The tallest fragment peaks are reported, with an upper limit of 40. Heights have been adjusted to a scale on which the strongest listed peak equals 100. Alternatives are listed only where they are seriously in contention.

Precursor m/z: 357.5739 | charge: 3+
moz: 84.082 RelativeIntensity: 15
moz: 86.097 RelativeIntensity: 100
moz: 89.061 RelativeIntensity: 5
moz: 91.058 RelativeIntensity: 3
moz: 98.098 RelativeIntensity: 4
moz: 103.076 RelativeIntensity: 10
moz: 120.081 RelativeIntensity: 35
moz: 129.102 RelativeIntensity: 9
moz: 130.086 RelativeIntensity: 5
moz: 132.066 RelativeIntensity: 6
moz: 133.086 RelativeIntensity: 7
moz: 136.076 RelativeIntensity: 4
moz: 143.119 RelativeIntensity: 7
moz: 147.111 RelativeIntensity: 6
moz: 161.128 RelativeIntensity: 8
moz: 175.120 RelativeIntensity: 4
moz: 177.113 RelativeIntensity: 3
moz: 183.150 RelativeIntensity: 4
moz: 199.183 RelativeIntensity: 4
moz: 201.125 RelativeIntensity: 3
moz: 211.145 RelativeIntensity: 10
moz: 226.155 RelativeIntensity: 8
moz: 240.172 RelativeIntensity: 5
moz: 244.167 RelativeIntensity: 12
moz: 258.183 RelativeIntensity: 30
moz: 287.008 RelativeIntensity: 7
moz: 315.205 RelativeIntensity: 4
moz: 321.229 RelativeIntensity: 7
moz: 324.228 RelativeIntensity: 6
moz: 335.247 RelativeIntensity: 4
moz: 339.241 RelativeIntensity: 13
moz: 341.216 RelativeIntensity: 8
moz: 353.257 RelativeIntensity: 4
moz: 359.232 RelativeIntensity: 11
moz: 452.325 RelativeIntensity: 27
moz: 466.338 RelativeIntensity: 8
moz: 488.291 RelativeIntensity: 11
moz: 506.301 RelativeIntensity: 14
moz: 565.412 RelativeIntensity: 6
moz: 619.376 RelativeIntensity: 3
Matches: none found

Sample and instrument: Source species: Homo sapiens. Recorded for this sample: material: kidney biopsy, formalin-fixed paraffin-embedded; clinical group: focal segmental glomerulosclerosis (children). The sample was digested using trypsin. For these measurements the instrument was Q Exactive HF and fragmentation was done by HCD.